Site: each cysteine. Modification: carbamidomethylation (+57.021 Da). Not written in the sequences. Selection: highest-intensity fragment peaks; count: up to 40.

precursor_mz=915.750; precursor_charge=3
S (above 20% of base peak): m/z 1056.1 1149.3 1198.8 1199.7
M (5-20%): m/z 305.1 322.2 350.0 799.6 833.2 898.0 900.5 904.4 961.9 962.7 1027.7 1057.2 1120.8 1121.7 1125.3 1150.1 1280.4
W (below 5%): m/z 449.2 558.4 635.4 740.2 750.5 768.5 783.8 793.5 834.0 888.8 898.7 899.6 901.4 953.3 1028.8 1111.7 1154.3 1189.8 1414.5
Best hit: WYVGEGMEEGEFSEAREDLAALEK
Probability: 99%
Chemical formula: C120H177N29O43S
Calculated monoisotopic mass: 2744.2276 Da
Share of listed intensity explained: 69%
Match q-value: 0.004
Measured neutral mass: 2744.228 Da
Cleavage: one end was not made by the enzyme
Peak annotations:
* 322.2 = a2
* 350.0 = b2
* 449.2 = b3
* 558.4 = y10^2
* 635.4 = b5
* 740.2 = y13^2
* 799.6 = y22^3
* 833.2 = y15^2
* 961.9 = y17^2
* 1027.7 = y18^2
* 1056.1 = y19^2
* 1111.7 = y20-H2O^2
* 1120.8 = y20^2
* 1149.3 = y21^2
* 1198.8 = y22^2
* 1280.4 = y23^2
* 1414.5 = b12

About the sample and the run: The sample was obtained from Trypanosoma brucei brucei TREU927. Enzymatic digestion was performed using trypsin. Which instrument? LTQ Orbitrap Elite. Low-resolution MS/MS; allow 0.5 m/z on fragment masses.